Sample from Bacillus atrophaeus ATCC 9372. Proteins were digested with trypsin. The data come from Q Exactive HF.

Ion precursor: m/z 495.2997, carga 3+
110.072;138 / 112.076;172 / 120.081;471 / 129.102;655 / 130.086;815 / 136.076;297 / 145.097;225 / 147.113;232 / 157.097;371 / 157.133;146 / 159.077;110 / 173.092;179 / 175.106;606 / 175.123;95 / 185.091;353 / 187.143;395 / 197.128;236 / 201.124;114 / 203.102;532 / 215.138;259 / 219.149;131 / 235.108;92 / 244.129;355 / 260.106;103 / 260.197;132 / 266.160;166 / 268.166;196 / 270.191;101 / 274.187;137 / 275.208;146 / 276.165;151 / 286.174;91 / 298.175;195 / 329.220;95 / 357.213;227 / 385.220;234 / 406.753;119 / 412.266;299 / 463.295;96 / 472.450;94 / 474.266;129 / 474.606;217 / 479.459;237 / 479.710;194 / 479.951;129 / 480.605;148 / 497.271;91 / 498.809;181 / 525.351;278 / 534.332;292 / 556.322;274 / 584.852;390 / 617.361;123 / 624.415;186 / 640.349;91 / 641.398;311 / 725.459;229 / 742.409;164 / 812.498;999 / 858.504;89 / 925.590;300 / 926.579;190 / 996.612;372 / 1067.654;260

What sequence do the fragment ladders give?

At charge 3+, a precursor m/z of 495.2997 gives a neutral mass of 1482.877 Da.

The y ions, taken from the C-terminus, build up from water plus a proton (19.018):
y1 147.113: +128.095 = K
y2 275.208: +128.095 = K
y3 412.266: +137.058 = H
y4 525.351: +113.085 = L/I
y5 624.415: +99.064 = V
y6 725.459: +101.044 = T
y7 812.498: +87.039 = S
y8 925.590: +113.092 = L/I
y9 996.612: +71.022 = A
y10 1067.654: +71.042 = A
What remains between the final y ion and the whole peptide (MH+)? 416.23 = unidentified residues

That gives [416.23 Da]AALSTVLHKK; these steps do not settle the rest. L is written for L/I.

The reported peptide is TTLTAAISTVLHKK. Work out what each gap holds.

TTLT accounts for the 416.23 gap (calc. 416.227).
Calculated mass 1482.877 Da; observed 1482.877 Da.

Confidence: 99%
Explained peaks: y7 812.498, y1-NH3 130.086, y1-H2O 129.102, a2 175.106, b2 203.102, internal TL-CO 187.143, y11^2+ 584.852, y9 996.612, internal TAA 244.129, b2-H2O 185.091, y12^2+ 641.398, y8 925.590, y3 412.266, y10^2+ 534.332, y4 525.351, y10 1067.654, internal TL 215.138, internal TL-H2O 197.128, y1 147.113, y6 725.459, internal LTAA 357.213, internal TA-CO 145.097, internal LTA-H2O 268.166, b3-H2O 298.175, y5 624.415, y9^2+ 498.809, internal TA 173.092, internal HK 266.160, y2 275.208, H immonium 110.072, y7^2+ 406.753, internal IS 201.124, y8^2+ 463.295, internal LTA 286.174